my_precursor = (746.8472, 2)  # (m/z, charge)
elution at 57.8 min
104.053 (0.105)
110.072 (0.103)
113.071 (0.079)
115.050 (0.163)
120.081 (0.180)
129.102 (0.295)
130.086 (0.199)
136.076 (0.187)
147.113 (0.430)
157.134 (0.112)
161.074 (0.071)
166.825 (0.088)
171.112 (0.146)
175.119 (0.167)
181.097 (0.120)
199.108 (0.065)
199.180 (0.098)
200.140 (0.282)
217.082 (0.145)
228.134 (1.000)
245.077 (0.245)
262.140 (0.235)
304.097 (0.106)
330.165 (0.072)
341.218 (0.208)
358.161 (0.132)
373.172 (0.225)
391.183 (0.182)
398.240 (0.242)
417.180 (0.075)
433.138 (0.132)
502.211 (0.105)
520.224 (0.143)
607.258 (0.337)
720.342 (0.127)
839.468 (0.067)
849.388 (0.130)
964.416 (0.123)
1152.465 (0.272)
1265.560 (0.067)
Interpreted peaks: 147.113: y1+ | 262.140: y2+ | 391.183: y3+ | 520.224: y4+ | 607.258: y5+ | 720.342: y6+ | 849.388: y7+ | 964.416: y8+ | 1152.465: y10+ | 1265.560: y11+ | 115.050: b1+ | 228.134: b2+ | 341.218: b3+ | 398.240: b4+ | 129.102: y1-H2O+ | 130.086: y1-NH3+ | 373.172: y3-H2O+ | 502.211: y4-H2O+ | 200.140: a2+ | 171.112: int. LG | 217.082: int. SE | 245.077: int. DE | 304.097: int. GMD | 330.165: int. ELS | 358.161: int. DEL | 417.180: int. LGMD | 433.138: int. GMDE | 104.053: imm M
ID: [+43.0058]-AILGMDELSEEDK [0.99]
Formula: C61H101N15O26S
Intensity explained: 82%
Neutral mass: 1491.680 Da
Residues whose order the peaks leave open: none

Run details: The biological material was derived from Homo sapiens. Recorded for this sample: clinical group: histologically normal; time: adult; material: monocytes; extract: basic reversed-phase peptide fractionation; method: basic reversed-phase fractionation, LTQ Orbitrap Velos; fraction: 18. The fragments were produced by HCD.